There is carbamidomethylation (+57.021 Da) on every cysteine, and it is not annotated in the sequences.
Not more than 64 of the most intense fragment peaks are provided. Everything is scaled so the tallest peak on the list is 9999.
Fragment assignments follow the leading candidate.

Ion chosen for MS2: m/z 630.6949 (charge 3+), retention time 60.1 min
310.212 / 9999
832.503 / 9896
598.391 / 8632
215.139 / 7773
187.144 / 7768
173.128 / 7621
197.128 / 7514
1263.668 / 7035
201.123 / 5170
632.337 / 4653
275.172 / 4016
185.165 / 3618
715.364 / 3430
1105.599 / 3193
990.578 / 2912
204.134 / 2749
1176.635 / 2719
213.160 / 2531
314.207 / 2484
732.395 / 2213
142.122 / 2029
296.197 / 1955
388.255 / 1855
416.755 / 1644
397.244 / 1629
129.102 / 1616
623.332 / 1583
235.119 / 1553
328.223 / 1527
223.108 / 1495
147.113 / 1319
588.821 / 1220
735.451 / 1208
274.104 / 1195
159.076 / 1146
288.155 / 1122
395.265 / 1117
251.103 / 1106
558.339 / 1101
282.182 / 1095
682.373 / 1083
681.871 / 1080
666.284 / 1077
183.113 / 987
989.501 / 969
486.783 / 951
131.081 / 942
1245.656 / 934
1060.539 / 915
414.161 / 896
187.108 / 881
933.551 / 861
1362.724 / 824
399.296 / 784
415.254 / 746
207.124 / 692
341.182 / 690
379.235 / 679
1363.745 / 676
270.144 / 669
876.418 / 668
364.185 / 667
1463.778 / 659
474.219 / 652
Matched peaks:
- y1, 147.113
- y2, 204.134
- y3, 275.172
- y4, 388.255
- y6, 598.391
- y7, 735.451
- y8, 832.503
- y8^2+, 416.755
- y9, 933.551
- y10, 990.578
- y11, 1105.599
- y12, 1176.635
- y12^2+, 588.821
- y13, 1263.668
- y13^2+, 632.337
- y14, 1362.724
- y14^2+, 681.871
- y15, 1463.778
- y15^2+, 732.395
- b2, 215.139
- b3, 328.223
- y1-H2O, 129.102
- y2-NH3, 187.108
- y10-H2O^2+, 486.783
- y13-H2O, 1245.656
- y13-H2O^2+, 623.332
- b2-H2O, 197.128
- b3-H2O, 310.212
- a2, 187.144
- int(SA-CO), 131.081
- int(SA), 159.076
- int(VT-CO), 173.128
- int(VT-H2O), 183.113
- int(LV-CO), 185.165
- int(VT), 201.123
- int(PH-CO), 207.124
- int(LV), 213.160
- int(PH), 235.119
- int(TVS-H2O), 270.144
- int(SAD), 274.104
- int(TVS), 288.155
- int(TLV-H2O), 296.197
- int(TLV), 314.207
- int(PIIA), 395.265
- int(TLVT), 415.254
- int(PHPII), 558.339
- y14^2+ iso1, 682.373
Possible peptides:
#1 ITLVTVSADGTPHPIIAGK (confident, 99%)
Molecular formula: C85H144N22O26
Theoretical neutral mass: 1889.0622 Da
Explained intensity: 87%
Cleavages seen: 16 of 18
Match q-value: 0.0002
Precursor neutral mass: 1889.063 Da
Specificity: one end was not made by the enzyme

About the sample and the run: Protein digestion was performed with trypsin. Spectra were recorded on Orbitrap Exploris 480 using HCD fragmentation.